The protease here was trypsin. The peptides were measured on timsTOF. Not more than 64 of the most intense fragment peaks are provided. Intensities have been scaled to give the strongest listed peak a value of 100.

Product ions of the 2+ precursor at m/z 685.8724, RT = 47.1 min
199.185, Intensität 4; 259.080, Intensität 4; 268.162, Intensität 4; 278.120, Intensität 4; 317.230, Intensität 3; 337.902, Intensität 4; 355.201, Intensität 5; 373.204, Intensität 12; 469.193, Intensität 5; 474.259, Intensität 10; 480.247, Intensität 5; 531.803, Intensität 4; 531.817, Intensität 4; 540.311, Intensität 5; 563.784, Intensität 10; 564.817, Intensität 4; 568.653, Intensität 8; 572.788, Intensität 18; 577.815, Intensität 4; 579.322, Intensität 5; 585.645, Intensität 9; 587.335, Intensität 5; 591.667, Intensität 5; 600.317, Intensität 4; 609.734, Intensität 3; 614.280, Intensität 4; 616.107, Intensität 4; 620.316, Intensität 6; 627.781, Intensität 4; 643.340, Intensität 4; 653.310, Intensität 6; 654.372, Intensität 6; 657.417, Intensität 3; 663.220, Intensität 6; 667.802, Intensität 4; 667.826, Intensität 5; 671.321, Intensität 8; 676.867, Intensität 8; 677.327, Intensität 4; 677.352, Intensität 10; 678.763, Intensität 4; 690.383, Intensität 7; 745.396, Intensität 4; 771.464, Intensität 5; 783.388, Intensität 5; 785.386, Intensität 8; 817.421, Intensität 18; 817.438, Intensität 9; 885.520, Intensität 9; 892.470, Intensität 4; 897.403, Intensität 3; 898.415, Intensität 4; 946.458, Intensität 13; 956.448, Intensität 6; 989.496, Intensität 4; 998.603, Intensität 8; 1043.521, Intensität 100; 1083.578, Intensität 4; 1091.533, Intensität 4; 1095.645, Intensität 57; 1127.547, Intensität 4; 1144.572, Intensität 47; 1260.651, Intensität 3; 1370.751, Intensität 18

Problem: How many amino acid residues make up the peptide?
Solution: It contains 12 residues.

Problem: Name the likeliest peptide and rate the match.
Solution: ILTPEETLTPEK
Assignment confidence: near certain

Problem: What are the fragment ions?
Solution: [(355.201, "y3-H2O+"), (373.204, "y3+"), (474.259, "y4+"), (563.784, "y10-H2O++"), (572.788, "y10++"), (587.335, "y5+"), (620.316, "y11-H2O++"), (671.321, "int(PEETLT)"), (676.867, "parent-H2O++"), (677.352, "parent-NH3++"), (817.438, "y7+"), (946.458, "y8+"), (1043.521, "y9+"), (1127.547, "y10-NH3+"), (1144.572, "y10+")]